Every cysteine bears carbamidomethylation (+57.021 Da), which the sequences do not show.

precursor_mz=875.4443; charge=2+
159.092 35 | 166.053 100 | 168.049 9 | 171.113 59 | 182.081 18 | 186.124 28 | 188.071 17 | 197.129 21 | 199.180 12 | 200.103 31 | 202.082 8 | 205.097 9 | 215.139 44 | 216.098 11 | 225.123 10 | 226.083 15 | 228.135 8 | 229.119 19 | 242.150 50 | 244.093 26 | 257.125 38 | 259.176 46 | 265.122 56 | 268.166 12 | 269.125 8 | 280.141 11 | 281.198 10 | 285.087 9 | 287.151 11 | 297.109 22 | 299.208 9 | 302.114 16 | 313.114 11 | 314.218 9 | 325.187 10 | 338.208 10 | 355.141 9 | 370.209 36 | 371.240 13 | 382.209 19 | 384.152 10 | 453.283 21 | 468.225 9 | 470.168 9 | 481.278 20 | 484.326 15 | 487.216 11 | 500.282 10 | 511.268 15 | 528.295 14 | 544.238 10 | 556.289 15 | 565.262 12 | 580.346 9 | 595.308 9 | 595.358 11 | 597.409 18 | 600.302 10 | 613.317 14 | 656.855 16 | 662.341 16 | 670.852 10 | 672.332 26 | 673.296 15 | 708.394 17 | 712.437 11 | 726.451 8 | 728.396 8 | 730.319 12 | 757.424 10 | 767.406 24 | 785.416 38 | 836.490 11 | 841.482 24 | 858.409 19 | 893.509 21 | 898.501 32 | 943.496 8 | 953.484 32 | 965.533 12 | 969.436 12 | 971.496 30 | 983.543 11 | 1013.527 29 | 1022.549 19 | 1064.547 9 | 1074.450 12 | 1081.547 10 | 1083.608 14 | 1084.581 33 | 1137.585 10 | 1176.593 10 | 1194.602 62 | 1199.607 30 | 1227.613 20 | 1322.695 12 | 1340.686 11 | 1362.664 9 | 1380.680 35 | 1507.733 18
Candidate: LGAQWGDEGKGKIIDY (prob. 0.99)
Mods: none; Chemical formula: C79H120N20O25; Calculated monoisotopic mass: 1748.8733 Da; Mass error: +0.4 ppm; Matched intensity: 31%; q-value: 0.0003; Protein's organism: Caenorhabditis elegans; Stretches of unproven order: L1-G2, G11-K12
Fragment annotation: 1194.60 (y11) | 171.11 (b2) | 242.15 (b3) | 257.13 (int GAQ) | 370.21 (b4) | 159.09 (W immonium) | 1380.68 (y12) | 297.11 (y2) | 893.51 (y8) | 1227.61 (b12) | 1022.55 (y9) | 182.08 (y1) | 708.39 (y6) | 662.34 (b13-NH3^2+) | 556.29 (b5) | 528.30 (a5) | 371.24 (int GKGK) | 1322.70 (b13-H2O) | 836.49 (y7) | 1340.69 (b13) | 670.85 (b13^2+) | 1176.59 (y11-H2O) | 1137.59 (y10) | 299.21 (int GKI) | 314.22 (int KGK) | 1362.66 (y12-H2O)

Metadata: The sample originates from Caenorhabditis elegans. Enzymatic digestion was performed using chymotrypsin.